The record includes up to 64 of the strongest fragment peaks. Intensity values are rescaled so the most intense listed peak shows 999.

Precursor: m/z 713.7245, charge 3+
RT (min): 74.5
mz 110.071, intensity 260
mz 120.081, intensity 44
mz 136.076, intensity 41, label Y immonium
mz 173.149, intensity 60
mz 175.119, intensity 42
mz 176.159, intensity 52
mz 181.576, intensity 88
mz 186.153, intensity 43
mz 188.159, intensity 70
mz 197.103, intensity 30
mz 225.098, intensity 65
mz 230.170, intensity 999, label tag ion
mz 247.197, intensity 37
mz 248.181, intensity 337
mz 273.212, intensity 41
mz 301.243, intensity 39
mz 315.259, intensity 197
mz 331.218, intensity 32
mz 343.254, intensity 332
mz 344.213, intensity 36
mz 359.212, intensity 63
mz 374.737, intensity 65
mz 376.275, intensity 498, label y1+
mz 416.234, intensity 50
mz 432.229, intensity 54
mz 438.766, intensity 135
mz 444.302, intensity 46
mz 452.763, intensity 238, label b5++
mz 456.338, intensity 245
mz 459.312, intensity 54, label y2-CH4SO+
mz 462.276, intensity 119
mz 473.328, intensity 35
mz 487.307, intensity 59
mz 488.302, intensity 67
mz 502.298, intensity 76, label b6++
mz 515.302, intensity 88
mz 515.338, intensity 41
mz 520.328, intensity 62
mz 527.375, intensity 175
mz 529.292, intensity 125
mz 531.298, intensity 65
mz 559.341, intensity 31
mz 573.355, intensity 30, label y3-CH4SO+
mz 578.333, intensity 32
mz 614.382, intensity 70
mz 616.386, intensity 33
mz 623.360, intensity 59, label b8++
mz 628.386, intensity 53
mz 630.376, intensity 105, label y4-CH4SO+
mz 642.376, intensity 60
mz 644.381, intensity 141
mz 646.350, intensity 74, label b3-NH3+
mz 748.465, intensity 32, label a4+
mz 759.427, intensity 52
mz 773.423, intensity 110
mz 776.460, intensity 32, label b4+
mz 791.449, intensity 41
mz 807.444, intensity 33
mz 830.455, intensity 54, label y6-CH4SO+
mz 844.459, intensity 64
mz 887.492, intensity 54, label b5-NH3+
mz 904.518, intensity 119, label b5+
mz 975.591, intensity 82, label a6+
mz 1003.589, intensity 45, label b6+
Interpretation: (+229.16)-RYNLQVLEAEGNM(+15.99)K(+229.16) [probable, 90%]
PTMs: a TMT 6/10/11-plex tag on the N-terminus, oxidation on M13 and a TMT 6/10/11-plex tag on K14 | Calculated monoisotopic mass: 2138.1560 Da | Mass error: -2.0 ppm | Explained intensity: 39% | Protein's organism: Mus musculus | Residues the ladder does not order: R1-L4, L7-E8, A9-M13

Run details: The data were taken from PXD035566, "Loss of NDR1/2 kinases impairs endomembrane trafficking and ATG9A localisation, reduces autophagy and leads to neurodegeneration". The sample was taken from Mus musculus. Sample details: strain: C57BL/6J background; material: hippocampus; time: postnatal day 20; extract: total proteome (phospho-enrichment flow-through), high-pH reversed-phase fraction; tmt mix: 5 control and 5 Ndr1/2 double knockout hippocampi; fraction: high-pH fraction 4. The proteins underwent trypsin digestion. The peptide ions were fragmented by HCD; the mass spectrometer was Orbitrap Eclipse.